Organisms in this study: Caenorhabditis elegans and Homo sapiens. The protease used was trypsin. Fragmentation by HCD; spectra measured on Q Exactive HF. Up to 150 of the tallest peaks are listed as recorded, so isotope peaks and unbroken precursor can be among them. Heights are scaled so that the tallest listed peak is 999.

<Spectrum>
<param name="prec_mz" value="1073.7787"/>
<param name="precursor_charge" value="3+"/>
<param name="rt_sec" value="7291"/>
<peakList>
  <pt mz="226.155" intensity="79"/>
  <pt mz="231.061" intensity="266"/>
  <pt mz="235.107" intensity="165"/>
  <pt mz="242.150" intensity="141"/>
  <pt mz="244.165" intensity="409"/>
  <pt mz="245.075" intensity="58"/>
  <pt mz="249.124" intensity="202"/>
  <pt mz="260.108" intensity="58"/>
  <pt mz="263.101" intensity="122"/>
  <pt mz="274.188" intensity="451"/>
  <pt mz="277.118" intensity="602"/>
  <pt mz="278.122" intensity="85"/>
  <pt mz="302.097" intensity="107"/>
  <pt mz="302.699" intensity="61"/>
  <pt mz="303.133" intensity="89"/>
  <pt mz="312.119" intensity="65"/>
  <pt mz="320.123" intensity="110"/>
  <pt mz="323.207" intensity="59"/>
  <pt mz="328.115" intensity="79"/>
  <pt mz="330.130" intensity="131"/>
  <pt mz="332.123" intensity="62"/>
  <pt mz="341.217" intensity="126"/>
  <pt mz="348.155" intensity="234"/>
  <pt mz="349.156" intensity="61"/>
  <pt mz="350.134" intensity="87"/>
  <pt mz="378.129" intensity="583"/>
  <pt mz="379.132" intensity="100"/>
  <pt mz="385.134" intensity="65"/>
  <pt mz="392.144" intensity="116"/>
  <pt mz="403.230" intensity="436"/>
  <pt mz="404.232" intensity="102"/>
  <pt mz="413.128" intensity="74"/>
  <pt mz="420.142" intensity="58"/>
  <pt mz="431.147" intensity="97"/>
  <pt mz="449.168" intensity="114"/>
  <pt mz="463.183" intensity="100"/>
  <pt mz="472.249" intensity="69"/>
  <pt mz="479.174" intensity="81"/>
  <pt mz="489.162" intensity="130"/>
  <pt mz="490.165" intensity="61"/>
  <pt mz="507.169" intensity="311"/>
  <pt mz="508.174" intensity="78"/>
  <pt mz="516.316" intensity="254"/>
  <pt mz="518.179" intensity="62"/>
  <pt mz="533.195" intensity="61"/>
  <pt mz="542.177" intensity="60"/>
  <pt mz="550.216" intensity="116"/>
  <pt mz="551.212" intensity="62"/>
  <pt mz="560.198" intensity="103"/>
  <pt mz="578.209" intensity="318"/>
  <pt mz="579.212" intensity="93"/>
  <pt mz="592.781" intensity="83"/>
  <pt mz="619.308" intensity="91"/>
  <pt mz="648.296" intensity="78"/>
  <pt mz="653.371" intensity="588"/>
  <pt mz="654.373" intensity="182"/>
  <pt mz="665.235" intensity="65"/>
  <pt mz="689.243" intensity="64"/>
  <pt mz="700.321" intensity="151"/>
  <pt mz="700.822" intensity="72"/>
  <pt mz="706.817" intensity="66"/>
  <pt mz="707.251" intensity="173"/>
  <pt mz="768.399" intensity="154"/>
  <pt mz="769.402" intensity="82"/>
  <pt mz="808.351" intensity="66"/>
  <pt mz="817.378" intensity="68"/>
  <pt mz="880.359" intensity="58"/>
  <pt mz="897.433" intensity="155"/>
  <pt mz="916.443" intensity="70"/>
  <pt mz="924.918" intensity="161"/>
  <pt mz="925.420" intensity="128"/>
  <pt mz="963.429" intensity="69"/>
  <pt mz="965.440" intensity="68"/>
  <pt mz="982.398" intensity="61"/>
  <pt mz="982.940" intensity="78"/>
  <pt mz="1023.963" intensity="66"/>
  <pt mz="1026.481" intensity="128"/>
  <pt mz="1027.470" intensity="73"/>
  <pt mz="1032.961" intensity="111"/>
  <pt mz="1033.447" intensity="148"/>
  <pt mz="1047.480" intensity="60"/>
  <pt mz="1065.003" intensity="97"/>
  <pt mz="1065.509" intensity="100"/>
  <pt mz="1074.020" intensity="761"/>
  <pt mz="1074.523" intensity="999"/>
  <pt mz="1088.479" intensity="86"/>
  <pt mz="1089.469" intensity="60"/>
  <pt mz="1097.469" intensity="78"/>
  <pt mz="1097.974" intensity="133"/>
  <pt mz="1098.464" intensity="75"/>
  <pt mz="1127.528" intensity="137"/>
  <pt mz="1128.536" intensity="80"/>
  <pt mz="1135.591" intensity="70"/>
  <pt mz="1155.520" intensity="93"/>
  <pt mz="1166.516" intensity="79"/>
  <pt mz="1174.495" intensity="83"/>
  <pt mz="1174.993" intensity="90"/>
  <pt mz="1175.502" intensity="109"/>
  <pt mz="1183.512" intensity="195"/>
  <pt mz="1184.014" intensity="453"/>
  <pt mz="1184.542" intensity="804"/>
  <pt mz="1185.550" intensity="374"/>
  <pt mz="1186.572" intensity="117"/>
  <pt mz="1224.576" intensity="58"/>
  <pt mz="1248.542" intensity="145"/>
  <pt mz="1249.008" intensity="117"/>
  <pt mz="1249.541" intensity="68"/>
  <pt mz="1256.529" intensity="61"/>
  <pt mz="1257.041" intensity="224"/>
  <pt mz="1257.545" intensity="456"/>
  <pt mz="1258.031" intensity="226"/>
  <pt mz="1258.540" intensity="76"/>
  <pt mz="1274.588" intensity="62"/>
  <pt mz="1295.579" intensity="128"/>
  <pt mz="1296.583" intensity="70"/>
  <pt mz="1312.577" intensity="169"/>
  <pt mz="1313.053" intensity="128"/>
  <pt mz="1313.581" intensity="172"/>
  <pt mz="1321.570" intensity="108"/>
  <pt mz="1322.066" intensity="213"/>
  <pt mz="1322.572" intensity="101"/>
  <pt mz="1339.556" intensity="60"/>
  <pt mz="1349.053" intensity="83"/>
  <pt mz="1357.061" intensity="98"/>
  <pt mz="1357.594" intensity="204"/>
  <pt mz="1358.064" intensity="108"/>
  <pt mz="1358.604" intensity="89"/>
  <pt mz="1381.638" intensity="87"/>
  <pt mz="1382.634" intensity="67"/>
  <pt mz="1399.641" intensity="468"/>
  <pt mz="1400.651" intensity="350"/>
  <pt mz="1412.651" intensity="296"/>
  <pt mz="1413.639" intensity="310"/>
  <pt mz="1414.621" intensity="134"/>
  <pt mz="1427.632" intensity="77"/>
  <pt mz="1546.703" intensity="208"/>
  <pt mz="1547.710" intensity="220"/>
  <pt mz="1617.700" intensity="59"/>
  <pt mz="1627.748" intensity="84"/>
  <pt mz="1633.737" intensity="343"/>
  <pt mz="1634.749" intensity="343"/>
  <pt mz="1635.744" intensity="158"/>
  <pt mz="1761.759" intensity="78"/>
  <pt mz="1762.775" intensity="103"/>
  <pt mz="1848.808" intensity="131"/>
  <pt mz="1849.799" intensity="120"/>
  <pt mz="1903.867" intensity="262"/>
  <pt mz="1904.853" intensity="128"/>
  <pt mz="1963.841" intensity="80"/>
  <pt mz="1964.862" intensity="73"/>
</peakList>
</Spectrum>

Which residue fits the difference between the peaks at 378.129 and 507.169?
It works out to 129.040, which fits glutamate (E) (residue mass 129.043).

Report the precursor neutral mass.
(m/z − 1.00728) × 3 = 3218.314 Da.

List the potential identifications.
DDFEAEFGDETDSQSFSQGTEEDHIEVR
Posterior probability: 99%
Other possibilities: n/a

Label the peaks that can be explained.
231.061 = b2+, 235.107 = internal SF, 245.075 = internal DE, 249.124 = internal FE-CO, 263.101 = internal DF, 274.188 = y2+, 277.118 = internal FE, 278.122 = internal FE 13C, 302.097 = internal GDE, 312.119 = internal EAE-H2O, 320.123 = internal FGD, 330.130 = internal EAE, 348.155 = internal FEA, 349.156 = internal FEA 13C, 350.134 = a3+, 378.129 = b3+, 379.132 = b3+ 13C, 392.144 = internal DFE, 403.230 = y3+, 404.232 = y3+ 13C, 449.168 = internal EFGD, 463.183 = internal DFEA, 479.174 = a4+, 489.162 = b4-H2O+, 490.165 = b4-H2O+ 13C, 507.169 = b4+, 508.174 = b4+ 13C, 516.316 = y4+, 550.216 = a5+, 560.198 = b5-H2O+, 578.209 = b5+, 579.212 = b5+ 13C, 592.781 = y10++, 648.296 = y11-NH3++, 653.371 = y5+, 654.373 = y5+ 13C, 689.243 = b6-H2O+, 700.321 = y12++, 700.822 = y12++ 13C, 707.251 = b6+, 768.399 = y6+, 769.402 = y6+ 13C, 817.378 = y14++, 897.433 = y7+, 924.918 = y16++, 925.420 = y16++ 13C, 1023.963 = y18-H2O++, 1026.481 = y8+, 1032.961 = y18++, 1088.479 = y19-H2O++, 1097.469 = y19++, 1097.974 = y19++ 13C, 1127.528 = y9+, 1128.536 = y9+ 13C, 1174.495 = y21-H2O++, 1174.993 = y21-H2O++ 13C, 1175.502 = y21-H2O++ 13C2, 1183.512 = y21++, 1184.014 = y21++ 13C, 1184.542 = y10+, 1185.550 = y10+ 13C, 1248.542 = y22-NH3++, 1257.041 = y22++, 1257.545 = y22++ 13C, 1295.579 = y11-NH3+, 1296.583 = y11-NH3+ 13C, 1312.577 = y23-H2O++, 1313.053 = y23-NH3++, 1321.570 = y23++, 1322.066 = y23++ 13C, 1322.572 = y23++ 13C2, 1357.061 = y24++, 1381.638 = y12-H2O+, 1382.634 = y12-H2O+ 13C, 1399.641 = y12+, 1400.651 = y12+ 13C, 1546.703 = y13+, 1547.710 = y13+ 13C, 1633.737 = y14+, 1634.749 = y14+ 13C, 1635.744 = y14+ 13C2, 1848.808 = y16+, 1849.799 = y16+ 13C, 1963.841 = y17+

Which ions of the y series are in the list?
y2, y3, y4, y5, y6, y7, y8, y9, y10, y12, y13, y14, y16, y17, y18, y19, y21, y22, y23 and y24.

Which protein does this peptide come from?
Thioredoxin reductase-like selenoprotein T homolog selt-1.1 (selt-1.1, Q9U3N5, Caenorhabditis elegans), residues 40 to 67.

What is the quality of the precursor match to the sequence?
Theory gives m/z 1073.7763; the error is then +2.2 ppm.

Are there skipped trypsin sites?
None present.